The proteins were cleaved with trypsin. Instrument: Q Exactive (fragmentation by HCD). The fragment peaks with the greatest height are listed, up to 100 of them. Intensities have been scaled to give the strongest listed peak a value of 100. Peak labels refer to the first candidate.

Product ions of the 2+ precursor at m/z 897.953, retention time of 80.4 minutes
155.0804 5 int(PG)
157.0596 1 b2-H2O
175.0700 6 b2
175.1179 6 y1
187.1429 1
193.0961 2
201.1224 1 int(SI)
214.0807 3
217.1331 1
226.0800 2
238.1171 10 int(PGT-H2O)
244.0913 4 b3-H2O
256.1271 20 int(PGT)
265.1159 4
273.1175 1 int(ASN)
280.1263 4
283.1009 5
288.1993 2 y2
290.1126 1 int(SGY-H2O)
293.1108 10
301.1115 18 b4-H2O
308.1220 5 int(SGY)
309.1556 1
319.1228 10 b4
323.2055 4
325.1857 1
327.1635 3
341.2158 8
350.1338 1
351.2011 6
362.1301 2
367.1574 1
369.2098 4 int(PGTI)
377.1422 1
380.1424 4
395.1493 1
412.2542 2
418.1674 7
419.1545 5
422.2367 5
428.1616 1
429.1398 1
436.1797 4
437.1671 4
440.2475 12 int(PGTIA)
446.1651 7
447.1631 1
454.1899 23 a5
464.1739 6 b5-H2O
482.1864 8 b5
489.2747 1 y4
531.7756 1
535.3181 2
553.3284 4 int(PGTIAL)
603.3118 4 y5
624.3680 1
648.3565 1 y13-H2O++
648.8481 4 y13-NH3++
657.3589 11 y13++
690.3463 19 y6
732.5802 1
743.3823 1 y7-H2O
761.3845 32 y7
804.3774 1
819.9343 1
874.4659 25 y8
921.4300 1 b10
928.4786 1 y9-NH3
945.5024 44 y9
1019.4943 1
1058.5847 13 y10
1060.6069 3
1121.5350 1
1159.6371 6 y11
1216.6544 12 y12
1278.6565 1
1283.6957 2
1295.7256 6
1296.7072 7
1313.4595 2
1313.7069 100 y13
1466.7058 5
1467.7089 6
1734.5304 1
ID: SSSGYPGTIALASNNSIR
Confidence: near certain, 99%
Elemental formula: C75H123N23O28
Theoretical neutral mass: 1793.8908 Da
Share of listed intensity explained: 75%
Neutral mass: 1793.891 Da
Residues whose order the peaks leave open: S3-G4, N15-S16